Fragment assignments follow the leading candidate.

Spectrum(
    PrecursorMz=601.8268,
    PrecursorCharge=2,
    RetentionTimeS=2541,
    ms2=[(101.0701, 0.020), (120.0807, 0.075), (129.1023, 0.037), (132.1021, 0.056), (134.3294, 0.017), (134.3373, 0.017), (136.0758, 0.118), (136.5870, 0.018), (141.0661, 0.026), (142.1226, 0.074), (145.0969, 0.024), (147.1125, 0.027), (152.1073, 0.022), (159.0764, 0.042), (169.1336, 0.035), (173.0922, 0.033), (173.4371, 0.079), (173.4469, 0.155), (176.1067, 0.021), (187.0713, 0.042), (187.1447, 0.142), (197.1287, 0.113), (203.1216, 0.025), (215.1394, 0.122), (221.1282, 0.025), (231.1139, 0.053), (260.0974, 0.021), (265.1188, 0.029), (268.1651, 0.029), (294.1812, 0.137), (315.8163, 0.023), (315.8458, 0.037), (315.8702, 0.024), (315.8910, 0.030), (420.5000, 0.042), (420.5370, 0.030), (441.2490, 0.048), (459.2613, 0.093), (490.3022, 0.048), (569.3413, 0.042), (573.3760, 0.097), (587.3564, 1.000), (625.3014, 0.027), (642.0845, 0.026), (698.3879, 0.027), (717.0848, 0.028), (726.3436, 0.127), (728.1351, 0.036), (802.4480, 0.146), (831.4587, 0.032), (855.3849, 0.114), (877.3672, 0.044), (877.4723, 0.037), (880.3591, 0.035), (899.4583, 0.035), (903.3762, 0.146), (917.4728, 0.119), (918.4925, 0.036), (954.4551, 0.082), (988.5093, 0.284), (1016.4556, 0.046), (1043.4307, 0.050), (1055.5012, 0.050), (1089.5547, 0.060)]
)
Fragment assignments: y(1) = 147.1125 | y(2) = 294.1812 | y(4) = 490.3022 | y(5) = 587.3564 | y(7) = 802.4480 | y(8) = 917.4728 | y(9) = 988.5093 | y(10) = 1089.5547 | b(2) = 215.1394 | y(1)-H2O = 129.1023 | y(6)-NH3 = 698.3879 | y(8)-H2O = 899.4583 | b(2)-H2O = 197.1287 | b(3)-H2O = 268.1651 | a(2) = 187.1447 | TA-CO internal = 145.0969 | AD-CO internal = 159.0764 | TA internal = 173.0922 | AD internal = 187.0713 | PPVF internal = 441.2490 | imm. Q = 101.0701 | imm. F = 120.0807
Rank 1: LTADSQPPVFK [very high]
Modifications: none; Precursor mass error: +4.0 ppm; Explained intensity: 55%; Backbone bonds with an ion: 8 of 10; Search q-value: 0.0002; Order taken from the database: S5-Q6, P8-V9

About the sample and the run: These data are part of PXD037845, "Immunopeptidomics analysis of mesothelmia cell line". Sampled organism(s): Homo sapiens. No protease step here; the peptides were measured undigested. Acquisition was done on Orbitrap Fusion.